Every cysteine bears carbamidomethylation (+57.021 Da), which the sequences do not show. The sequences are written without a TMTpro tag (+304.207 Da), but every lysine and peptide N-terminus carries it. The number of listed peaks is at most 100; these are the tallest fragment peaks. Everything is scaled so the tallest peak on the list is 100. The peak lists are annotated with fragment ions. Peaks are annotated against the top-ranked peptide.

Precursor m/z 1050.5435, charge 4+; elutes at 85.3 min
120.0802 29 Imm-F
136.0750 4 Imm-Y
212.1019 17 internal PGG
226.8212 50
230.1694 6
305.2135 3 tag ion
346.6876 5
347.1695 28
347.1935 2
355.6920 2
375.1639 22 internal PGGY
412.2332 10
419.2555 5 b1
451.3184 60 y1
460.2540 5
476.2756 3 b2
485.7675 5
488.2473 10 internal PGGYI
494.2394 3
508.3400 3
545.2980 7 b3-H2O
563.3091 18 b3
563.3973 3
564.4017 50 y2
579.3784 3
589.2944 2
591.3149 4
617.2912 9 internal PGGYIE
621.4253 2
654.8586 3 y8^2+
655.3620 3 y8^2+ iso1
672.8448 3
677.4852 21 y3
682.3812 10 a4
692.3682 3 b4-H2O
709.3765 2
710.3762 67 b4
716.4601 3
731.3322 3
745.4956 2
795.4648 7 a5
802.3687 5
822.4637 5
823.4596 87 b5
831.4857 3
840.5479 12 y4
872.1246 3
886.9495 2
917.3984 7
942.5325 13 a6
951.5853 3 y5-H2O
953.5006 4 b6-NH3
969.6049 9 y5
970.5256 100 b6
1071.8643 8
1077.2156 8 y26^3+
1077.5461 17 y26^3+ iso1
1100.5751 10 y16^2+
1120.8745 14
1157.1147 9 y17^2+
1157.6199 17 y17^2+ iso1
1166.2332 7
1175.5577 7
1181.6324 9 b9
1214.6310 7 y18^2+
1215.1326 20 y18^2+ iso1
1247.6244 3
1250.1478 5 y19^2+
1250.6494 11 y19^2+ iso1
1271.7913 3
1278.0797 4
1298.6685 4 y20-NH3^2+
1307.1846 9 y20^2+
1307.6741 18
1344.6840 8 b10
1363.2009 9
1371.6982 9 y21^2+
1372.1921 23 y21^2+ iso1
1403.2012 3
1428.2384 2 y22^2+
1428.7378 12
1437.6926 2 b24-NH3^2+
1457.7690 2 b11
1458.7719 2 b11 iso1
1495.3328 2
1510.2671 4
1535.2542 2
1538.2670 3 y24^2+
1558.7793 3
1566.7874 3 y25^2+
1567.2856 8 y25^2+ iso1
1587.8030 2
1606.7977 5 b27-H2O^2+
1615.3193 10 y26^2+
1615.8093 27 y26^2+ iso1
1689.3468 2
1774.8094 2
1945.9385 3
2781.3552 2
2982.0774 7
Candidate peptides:
1) NGSFLFPGGYIENADLSSYRPITSHSDEYLIK	0.99
PTMs: only the fixed ones | Formula: C179[13C]14H290N42[15N]4O58 | Theoretical neutral mass: 4198.1508 Da | Error: -1.4 ppm | Share of listed intensity explained: 74% | Observed mass: 4198.145 Da | Order taken from the database: S17-S24, H25-D27

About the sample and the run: Proteins were cut into peptides with trypsin. The instrument used was Orbitrap Fusion Lumos.